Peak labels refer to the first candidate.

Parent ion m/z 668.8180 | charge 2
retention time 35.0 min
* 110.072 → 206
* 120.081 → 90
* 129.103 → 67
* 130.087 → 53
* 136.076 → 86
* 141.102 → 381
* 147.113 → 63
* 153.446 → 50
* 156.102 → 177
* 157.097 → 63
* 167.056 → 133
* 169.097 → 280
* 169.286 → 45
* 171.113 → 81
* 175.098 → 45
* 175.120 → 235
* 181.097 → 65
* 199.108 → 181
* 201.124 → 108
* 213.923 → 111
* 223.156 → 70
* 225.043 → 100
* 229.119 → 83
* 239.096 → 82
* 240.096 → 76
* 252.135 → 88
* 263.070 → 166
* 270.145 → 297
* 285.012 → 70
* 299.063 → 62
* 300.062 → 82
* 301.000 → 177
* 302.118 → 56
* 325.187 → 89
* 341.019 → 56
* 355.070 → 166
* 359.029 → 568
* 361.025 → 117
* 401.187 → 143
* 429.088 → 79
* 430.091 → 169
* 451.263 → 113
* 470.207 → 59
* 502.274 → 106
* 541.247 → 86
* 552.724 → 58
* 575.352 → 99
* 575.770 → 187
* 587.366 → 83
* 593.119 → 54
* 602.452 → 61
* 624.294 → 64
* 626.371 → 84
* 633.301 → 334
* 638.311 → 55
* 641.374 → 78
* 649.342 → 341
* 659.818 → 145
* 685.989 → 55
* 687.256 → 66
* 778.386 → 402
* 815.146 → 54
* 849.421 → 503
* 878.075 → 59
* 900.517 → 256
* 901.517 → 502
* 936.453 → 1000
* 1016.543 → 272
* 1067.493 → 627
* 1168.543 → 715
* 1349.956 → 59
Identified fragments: 936.453: y_8, 1168.543: y_10, 1067.493: y_9, 849.421: y_7, 778.386: y_6, 141.102: a_2, 649.342: y_5, 633.301: y_11++, 270.145: b_3, 169.097: b_2, 175.120: y_1, 575.770: y_10-H2O++, 199.108: internal-PT, 659.818: precursor-H2O++, 401.187: b_4, 502.274: y_4, 120.081: imm. F, 252.135: b_3-H2O, 541.247: b_6-H2O, 171.113: internal-PT-CO, 181.097: internal-PT-H2O, 624.294: y_11-H2O++, 470.207: b_5-H2O
Assignment: APTMSAEFNNVR
Confidence: 0.99
Modified residues: none | Molecular formula: C56H89N17O19S | Theoretical neutral mass: 1335.6241 Da | Intensity explained: 54% | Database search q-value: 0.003 | Protein match: LOW QUALITY PROTEIN: vitellogenin (LOC113214498, A0A6J1T7S5) | Measured neutral mass: 1335.621 Da | Termini: one end was not made by the enzyme | Order taken from the database: N9-V11

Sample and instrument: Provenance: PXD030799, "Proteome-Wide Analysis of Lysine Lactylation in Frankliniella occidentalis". Sample origin: Frankliniella sp. BIOUG14947-G11. Sample conditions: material: whole insect; extract: anti-lactyllysine immunoaffinity enrichment. Digestion: trypsin. These are HCD spectra acquired on Q Exactive HF.